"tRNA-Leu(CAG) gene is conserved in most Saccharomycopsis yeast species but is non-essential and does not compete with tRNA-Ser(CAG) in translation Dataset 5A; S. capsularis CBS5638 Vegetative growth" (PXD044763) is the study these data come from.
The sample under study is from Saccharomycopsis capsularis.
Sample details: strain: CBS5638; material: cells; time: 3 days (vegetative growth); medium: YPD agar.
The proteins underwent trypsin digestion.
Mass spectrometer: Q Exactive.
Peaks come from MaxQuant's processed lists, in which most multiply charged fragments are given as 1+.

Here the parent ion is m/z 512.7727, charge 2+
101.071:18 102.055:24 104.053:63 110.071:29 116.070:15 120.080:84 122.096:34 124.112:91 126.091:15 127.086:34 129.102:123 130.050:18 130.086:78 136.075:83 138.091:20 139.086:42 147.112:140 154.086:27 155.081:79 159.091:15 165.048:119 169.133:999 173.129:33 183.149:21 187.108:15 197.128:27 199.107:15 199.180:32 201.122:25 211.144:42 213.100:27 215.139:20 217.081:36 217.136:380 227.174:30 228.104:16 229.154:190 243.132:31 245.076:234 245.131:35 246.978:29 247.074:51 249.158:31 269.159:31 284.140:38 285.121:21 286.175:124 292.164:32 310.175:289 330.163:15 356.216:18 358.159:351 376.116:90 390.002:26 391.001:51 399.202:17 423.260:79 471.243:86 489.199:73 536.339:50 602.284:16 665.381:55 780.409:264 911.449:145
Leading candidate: LMDELLYK
Estimated probability: 99%
Elemental formula: C47H77N9O14S | Explained intensity: 46% | Protein: Amine oxidase (DASC09_035260, A0AAV5QNJ5) | Location: 739-746 | Measured neutral mass: 1023.531 Da
Fragment matches: 102.055: immonium E; 104.053: immonium M; 129.102: y1-18; 130.086: y1-17; 136.075: immonium Y; 147.112: y1; 217.136: a2; 245.131: b2; 292.164: y2-18; 310.175: y2; 356.216: int ELL; 358.159: int DEL; 376.116: int MDE; 423.260: y3; 471.243: int DELL; 489.199: b4; 536.339: y4; 602.284: b5; 665.381: y5; 780.409: y6; 911.449: y7